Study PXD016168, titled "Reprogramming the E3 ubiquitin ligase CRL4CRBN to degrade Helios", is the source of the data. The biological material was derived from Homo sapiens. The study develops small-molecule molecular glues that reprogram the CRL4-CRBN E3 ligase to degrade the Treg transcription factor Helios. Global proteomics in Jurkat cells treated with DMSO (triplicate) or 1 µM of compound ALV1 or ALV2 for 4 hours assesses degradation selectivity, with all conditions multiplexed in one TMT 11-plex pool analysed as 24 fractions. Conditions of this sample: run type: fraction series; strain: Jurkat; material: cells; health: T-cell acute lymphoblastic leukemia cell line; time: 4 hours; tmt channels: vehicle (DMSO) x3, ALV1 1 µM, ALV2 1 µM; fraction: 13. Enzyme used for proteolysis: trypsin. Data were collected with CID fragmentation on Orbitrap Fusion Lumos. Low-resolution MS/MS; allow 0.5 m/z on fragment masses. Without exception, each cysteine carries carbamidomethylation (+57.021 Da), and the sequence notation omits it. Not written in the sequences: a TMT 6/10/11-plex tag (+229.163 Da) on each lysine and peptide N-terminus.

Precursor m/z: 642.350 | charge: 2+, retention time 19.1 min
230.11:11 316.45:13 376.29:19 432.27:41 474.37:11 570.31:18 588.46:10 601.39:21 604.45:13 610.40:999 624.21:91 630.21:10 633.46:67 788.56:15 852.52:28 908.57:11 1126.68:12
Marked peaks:
376.29  y1
852.52  y5
432.27  b2
633.46  p-H2O²⁺
Match: SDTVM(+15.99)EK (0.90)
Elemental formula: C48[13C]8H96N10[15N]2O19S
Monoisotopic mass: 1282.6844 Da
Source protein: Abasic site processing protein HMCES (HMCES, Q96FZ2)
Residues: 99-105
Taxon: Homo sapiens
Neutral mass: 1282.685 Da